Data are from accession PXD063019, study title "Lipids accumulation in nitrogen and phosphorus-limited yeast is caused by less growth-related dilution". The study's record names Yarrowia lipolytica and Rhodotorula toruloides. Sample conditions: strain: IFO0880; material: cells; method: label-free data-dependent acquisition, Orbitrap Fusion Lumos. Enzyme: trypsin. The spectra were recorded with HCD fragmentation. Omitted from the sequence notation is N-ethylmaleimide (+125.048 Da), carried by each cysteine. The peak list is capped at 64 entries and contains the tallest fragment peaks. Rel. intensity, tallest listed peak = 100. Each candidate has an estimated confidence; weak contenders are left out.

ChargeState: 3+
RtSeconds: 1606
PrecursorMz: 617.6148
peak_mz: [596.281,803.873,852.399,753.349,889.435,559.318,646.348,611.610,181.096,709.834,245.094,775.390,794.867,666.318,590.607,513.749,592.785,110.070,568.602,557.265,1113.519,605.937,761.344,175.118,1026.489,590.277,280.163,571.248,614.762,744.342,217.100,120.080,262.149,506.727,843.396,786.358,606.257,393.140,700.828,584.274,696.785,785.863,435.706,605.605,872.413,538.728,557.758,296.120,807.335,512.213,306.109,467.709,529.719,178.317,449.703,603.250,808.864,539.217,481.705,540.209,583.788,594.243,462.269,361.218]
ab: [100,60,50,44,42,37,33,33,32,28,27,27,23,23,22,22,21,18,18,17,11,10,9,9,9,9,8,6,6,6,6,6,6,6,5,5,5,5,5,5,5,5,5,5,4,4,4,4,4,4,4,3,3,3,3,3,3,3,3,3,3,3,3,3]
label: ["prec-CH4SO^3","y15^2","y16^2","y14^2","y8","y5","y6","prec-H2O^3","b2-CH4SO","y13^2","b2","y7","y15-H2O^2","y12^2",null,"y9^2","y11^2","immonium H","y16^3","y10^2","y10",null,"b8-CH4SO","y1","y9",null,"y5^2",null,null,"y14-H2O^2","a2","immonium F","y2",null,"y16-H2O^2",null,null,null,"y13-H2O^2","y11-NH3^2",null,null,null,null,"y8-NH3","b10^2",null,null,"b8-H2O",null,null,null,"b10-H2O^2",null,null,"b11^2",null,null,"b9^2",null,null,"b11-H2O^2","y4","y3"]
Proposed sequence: M(+15.99)PTSSFASHNESPTVSR
Est. probability: 99%
Mods: oxidation on M1 | Formula: C76H119N23O29S | Calculated mass: 1849.8265 Da | Cleavages seen: 16 of 16 | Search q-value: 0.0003 | Protein's organism: Rhodotorula toruloides | Observed mass: 1849.823 Da | Order not fixed by the main ion series: none